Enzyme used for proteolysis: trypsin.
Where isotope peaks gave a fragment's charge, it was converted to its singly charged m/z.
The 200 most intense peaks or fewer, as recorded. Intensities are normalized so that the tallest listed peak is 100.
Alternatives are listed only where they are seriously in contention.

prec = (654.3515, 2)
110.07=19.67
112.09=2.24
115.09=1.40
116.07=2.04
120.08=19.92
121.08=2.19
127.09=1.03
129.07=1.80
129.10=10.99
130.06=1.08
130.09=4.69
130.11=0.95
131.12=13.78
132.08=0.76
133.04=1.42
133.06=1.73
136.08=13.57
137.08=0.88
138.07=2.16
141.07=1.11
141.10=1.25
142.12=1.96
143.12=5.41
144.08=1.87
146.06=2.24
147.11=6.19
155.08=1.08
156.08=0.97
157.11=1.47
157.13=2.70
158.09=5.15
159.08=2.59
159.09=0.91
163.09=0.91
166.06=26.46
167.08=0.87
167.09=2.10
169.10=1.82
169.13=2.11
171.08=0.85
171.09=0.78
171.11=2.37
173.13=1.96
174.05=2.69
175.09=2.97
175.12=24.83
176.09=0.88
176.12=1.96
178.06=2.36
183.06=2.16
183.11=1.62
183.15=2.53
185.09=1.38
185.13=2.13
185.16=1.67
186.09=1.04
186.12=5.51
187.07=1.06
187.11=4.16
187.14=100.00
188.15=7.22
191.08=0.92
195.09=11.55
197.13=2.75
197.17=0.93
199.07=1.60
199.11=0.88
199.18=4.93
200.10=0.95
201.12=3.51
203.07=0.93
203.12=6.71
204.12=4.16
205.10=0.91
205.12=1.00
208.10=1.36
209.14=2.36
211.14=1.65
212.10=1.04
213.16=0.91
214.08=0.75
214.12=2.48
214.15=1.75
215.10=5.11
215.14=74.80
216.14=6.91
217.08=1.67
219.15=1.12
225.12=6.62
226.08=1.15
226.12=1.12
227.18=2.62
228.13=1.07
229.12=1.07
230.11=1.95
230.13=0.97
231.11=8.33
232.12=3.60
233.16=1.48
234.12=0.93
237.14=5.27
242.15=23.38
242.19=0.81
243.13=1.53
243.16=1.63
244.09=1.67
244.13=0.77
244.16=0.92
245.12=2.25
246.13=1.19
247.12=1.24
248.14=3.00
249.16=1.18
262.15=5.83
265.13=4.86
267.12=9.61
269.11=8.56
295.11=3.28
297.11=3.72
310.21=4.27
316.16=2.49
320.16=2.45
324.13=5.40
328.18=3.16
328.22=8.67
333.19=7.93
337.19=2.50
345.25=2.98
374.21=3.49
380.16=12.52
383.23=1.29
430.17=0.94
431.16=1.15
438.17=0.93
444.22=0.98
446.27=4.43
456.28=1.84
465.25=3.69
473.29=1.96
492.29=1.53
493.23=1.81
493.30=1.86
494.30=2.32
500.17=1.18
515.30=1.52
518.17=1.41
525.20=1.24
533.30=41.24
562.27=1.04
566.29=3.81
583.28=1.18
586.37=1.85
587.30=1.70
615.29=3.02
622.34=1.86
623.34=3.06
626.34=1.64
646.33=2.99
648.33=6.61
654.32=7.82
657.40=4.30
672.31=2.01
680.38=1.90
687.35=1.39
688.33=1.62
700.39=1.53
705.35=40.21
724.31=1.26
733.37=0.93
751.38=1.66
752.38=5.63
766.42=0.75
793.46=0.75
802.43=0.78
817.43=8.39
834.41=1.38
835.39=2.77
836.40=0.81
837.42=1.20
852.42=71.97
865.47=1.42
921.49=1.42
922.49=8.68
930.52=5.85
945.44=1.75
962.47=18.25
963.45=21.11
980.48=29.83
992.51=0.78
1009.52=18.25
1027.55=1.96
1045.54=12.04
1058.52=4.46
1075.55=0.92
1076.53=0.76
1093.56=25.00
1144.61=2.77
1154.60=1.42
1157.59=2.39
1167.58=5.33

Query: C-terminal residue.
Arginine, R.

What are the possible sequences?
TLLQFGDSLASR (prob. 0.99)

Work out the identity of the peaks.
{"175.12": "y(1)", "262.15": "y(2)", "333.19": "y(3)", "446.27": "y(4)", "533.30": "y(5)", "648.33": "y(6)", "705.35": "y(7)", "852.42": "y(8)", "980.48": "y(9)", "1093.56": "y(10)", "215.14": "b(2)", "328.22": "b(3)", "456.28": "b(4)", "157.11": "y(1)-H2O", "158.09": "y(1)-NH3", "245.12": "y(2)-NH3", "316.16": "y(3)-NH3", "515.30": "y(5)-H2O", "687.35": "y(7)-H2O", "834.41": "y(8)-H2O", "835.39": "y(8)-NH3", "962.47": "y(9)-H2O", "963.45": "y(9)-NH3", "1075.55": "y(10)-H2O", "1076.53": "y(10)-NH3", "197.13": "b(2)-H2O", "310.21": "b(3)-H2O", "187.14": "a(2)", "141.07": "internal-AS-H2O", "157.13": "internal-LA-CO", "159.08": "internal-AS", "173.13": "internal-SL-CO", "183.11": "internal-SL-H2O", "185.13": "internal-LA", "199.18": "internal-LL-CO", "201.12": "internal-SL", "203.07": "internal-DS", "205.10": "internal-FG", "214.15": "internal-LQ-CO", "227.18": "internal-LL", "242.15": "internal-LQ", "112.09": "immonium R-NH3", "120.08": "immonium F", "121.08": "immonium F iso1", "176.12": "y(1) iso1", "188.15": "a(2) iso1", "216.14": "b(2) iso1", "243.16": "internal-LQ iso1"}